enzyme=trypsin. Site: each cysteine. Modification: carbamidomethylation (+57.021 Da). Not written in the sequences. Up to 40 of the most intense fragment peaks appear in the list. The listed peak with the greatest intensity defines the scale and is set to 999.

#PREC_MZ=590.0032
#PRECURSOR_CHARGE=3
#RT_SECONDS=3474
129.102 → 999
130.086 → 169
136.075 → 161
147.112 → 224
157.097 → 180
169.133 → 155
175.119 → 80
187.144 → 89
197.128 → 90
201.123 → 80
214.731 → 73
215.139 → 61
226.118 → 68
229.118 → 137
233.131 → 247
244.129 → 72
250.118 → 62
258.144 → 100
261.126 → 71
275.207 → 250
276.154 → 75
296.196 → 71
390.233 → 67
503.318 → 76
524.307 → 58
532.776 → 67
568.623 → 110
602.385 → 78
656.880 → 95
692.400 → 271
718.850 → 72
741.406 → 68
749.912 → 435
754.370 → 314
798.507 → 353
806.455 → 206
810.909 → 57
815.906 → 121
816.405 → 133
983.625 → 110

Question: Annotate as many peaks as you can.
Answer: y1 at 147.112 | y2 at 275.207 | y3 at 390.233 | y4 at 503.318 | y5 at 602.385 | y7 at 798.507 | y9 at 983.625 | y12^2 at 656.880 | y13^2 at 692.400 | y14^2 at 749.912 | y15^2 at 806.455 | b2 at 157.097 | y1-17 at 130.086 | y14-17^2 at 741.406 | a2 at 129.102 | int PV-28 at 169.133 | int PV at 197.128 | int ID-28 at 201.123 | int ID at 229.118 | int DK at 244.129 | int PVV at 296.196 | int PVVLD at 524.307

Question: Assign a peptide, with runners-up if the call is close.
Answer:
1) GVIDASNQGKPVVLDKK [almost certain, 99%]

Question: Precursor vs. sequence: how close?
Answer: A theoretical m/z of 590.0036 puts the error at -0.7 ppm.